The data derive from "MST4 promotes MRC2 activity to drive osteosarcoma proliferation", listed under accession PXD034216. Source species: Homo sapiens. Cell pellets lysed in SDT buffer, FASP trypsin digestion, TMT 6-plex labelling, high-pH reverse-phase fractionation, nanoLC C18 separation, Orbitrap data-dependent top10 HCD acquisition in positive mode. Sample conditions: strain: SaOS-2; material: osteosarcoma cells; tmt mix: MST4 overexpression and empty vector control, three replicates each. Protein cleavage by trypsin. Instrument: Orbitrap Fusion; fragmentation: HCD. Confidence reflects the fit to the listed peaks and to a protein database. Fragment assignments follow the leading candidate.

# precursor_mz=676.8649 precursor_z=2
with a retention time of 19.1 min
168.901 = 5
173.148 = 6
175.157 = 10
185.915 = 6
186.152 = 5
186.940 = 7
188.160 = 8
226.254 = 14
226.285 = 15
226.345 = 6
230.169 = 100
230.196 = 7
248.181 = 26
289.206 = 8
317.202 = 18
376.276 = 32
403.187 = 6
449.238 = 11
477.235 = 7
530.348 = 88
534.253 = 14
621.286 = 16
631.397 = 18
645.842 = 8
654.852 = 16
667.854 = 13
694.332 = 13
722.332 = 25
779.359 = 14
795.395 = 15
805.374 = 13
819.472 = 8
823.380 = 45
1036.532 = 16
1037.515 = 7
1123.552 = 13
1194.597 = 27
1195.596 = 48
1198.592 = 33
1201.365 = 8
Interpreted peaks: [(376.276, "y1 +K(+229.16)"), (530.348, "y3 +PG"), (631.397, "y4 +T"), (819.472, "y6 +ST"), (1036.532, "y8 +C(+57.02)G"), (317.202, "b1 +(+229.16)-S"), (477.235, "b2 +C(+57.02)"), (534.253, "b3 +G"), (621.286, "b4 +S"), (722.332, "b5 +T"), (823.380, "b6 +T"), (805.374, "b6-18"), (289.206, "a1"), (449.238, "a2"), (667.854, "parent-18^2"), (230.169, "cleaved tag")]
Likeliest peptide: (+229.16)-SC(+57.02)GSTTPGK(+229.16) (confidence 0.99)
Calculated mass: 1351.7171 Da
Precursor mass error: -1.4 ppm
Bonds covered: 7 of 8
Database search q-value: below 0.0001
Protein's organism: Homo sapiens